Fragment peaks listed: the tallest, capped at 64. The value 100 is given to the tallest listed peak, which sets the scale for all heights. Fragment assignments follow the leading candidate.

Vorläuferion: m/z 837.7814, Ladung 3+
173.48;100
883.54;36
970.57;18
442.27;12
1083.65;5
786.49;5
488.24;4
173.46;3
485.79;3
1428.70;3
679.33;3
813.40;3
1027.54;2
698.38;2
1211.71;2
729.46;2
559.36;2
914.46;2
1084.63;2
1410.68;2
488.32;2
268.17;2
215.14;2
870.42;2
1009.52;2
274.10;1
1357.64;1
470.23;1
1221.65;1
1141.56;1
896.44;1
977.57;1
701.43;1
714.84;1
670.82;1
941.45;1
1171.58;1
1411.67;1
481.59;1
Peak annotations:
| m/z | ion |
|---|---|
| 883.54 | y9 |
| 970.57 | y10 |
| 442.27 | y9^2 |
| 1083.65 | y11 |
| 786.49 | y8 |
| 488.24 | b5 |
| 485.79 | y10^2 |
| 1428.70 | b15 |
| 813.40 | b8 |
| 1027.54 | b10 |
| 698.38 | b7 |
| 1211.71 | y13 |
| 729.46 | y7 |
| 559.36 | y5 |
| 914.46 | b9 |
| 1410.68 | b15-H2O |
| 488.32 | y4 |
| 268.17 | b3-H2O |
| 215.14 | b2 |
| 1009.52 | b10-H2O |
| 274.10 | int. ASD |
| 1357.64 | b14 |
| 470.23 | b5-H2O |
| 896.44 | b9-H2O |
| 1171.58 | b12 |
Leading candidate: LTASDPLDTLGSEGALSPGGLASLLR
Confidence: 0.99
PTMs: none | Elemental formula: C108H183N29O39 | Error: -0.2 ppm | Bond coverage: 16 of 25 | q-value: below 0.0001 | Precursor neutral mass: 2510.322 Da | Stretches of unproven order: L1-T2, A3-D5, P6-L7, G11-S12, G20-L21, S23-R26

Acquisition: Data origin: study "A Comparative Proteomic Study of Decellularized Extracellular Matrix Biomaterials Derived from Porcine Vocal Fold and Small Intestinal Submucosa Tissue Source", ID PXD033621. The sample is from Sus scrofa. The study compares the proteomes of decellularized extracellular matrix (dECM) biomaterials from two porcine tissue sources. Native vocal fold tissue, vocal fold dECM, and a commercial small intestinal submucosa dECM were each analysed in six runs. Sample details: material: vocal fold; treatment: native (not decellularized). Proteins were proteolysed with trypsin. The spectra were recorded on Orbitrap Fusion.